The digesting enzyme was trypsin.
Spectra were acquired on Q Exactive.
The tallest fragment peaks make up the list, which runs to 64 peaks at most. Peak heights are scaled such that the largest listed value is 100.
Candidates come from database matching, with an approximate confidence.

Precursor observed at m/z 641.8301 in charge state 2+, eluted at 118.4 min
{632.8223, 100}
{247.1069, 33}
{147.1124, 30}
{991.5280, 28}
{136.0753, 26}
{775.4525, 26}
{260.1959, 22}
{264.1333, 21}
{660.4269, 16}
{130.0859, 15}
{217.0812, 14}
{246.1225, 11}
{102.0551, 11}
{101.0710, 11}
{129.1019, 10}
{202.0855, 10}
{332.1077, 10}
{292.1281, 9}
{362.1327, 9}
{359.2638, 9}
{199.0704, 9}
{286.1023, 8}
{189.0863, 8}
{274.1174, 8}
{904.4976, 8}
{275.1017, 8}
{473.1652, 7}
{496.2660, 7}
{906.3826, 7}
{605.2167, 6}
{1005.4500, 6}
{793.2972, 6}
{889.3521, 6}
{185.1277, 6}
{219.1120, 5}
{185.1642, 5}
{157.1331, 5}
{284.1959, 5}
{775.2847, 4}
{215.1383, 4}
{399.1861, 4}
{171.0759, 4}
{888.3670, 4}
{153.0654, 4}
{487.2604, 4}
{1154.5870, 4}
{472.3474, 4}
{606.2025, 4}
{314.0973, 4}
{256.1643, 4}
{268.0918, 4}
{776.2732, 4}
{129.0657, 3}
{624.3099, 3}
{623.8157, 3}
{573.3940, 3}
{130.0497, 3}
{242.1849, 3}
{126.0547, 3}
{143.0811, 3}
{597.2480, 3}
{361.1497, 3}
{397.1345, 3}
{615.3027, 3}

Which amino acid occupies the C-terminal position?
K = lysine.

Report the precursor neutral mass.
That works out to 1281.646 Da: (m/z − 1.00728) × 2.

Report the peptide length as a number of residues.
Residue count: 11.

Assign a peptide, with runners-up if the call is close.
QYSEDSTLVIK (confidence 99%)

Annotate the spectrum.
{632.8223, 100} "precursor-H2O++"
{247.1069, 33} "n/a"
{147.1124, 30} "y_1"
{991.5280, 28} "y_9"
{136.0753, 26} "Y immonium"
{775.4525, 26} "y_7"
{260.1959, 22} "y_2"
{264.1333, 21} "a_2"
{660.4269, 16} "y_6"
{130.0859, 15} "y_1-NH3"
{217.0812, 14} "int. SE"
{246.1225, 11} "n/a"
{102.0551, 11} "E immonium"
{101.0710, 11} "a_1"
{129.1019, 10} "y_1-H2O"
{202.0855, 10} "n/a"
{332.1077, 10} "int. SED"
{292.1281, 9} "b_2"
{362.1327, 9} "b_3-NH3"
{359.2638, 9} "y_3"
{199.0704, 9} "int. SE-H2O"
{286.1023, 8} "n/a"
{189.0863, 8} "int. ST"
{274.1174, 8} "b_2-H2O"
{904.4976, 8} "y_8"
{275.1017, 8} "b_2-NH3"
{473.1652, 7} "n/a"
{496.2660, 7} "y_9++"
{906.3826, 7} "b_8-H2O"
{605.2167, 6} "b_5-H2O"
{1005.4500, 6} "b_9-H2O"
{793.2972, 6} "b_7-H2O"
{889.3521, 6} "n/a"
{185.1277, 6} "n/a"
{219.1120, 5} "n/a"
{185.1642, 5} "n/a"
{157.1331, 5} "n/a"
{284.1959, 5} "n/a"
{775.2847, 4} "n/a"
{215.1383, 4} "int. TL"
{399.1861, 4} "n/a"
{171.0759, 4} "int. ST-H2O"
{888.3670, 4} "n/a"
{153.0654, 4} "n/a"
{487.2604, 4} "y_9-H2O++"
{1154.5870, 4} "y_10"
{472.3474, 4} "y_4"
{606.2025, 4} "b_5-NH3"
{314.0973, 4} "int. SED-H2O"
{256.1643, 4} "n/a"
{268.0918, 4} "n/a"
{776.2732, 4} "n/a"
{129.0657, 3} "n/a"
{624.3099, 3} "n/a"
{623.8157, 3} "n/a"
{573.3940, 3} "y_5"
{130.0497, 3} "n/a"
{242.1849, 3} "y_2-H2O"
{126.0547, 3} "n/a"
{143.0811, 3} "n/a"
{597.2480, 3} "n/a"
{361.1497, 3} "b_3-H2O"
{397.1345, 3} "n/a"
{615.3027, 3} "n/a"

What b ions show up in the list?
b2.

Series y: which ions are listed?
y1, y2, y3, y4, y5, y6, y7, y8, y9 and y10.

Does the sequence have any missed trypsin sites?
Zero.

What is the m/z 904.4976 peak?
The ion observed at m/z 904.4976 is y_8. It represents the last 8 residues (EDSTLVIK), charge 1+.